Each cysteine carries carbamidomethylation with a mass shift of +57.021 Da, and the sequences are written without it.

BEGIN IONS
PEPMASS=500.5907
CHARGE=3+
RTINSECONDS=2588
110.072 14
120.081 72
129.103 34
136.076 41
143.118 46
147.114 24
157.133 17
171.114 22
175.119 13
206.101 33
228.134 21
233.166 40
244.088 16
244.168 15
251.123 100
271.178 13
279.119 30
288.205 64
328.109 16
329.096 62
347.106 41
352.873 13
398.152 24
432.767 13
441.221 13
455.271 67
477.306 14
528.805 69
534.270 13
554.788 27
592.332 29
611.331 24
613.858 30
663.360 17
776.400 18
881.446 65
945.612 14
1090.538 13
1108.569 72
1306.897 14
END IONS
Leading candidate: MFIGGLSW[Oxidation]DTTKK, 75%; or something else, 25%
Peaks accounted for:
120.081 F immonium
129.103 y1-H2O+
147.114 y1+
228.134 IGG internal
251.123 a2+
279.119 b2+
441.221 y7++
477.306 y4+
554.788 y10++
592.332 y5+
611.331 y11++
776.400 y6-H2O+
881.446 y7+
1108.569 y10+

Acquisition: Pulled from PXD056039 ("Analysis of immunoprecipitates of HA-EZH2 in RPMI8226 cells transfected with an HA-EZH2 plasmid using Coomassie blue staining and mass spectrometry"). The sample was sourced from Homo sapiens. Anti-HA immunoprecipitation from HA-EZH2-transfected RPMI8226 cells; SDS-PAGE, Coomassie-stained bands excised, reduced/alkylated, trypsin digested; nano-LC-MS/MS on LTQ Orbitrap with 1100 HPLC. Recorded for this sample: strain: RPMI8226; material: myeloma cell line immunoprecipitate; genotype: transfected with HA-EZH2 plasmid; treatment: anti-HA immunoprecipitation (bait HA-EZH2); extract: anti-HA immunoprecipitate, SDS-PAGE gel band, trypsin digest. The proteins had been digested by trypsin. These are HCD spectra acquired on LTQ Orbitrap.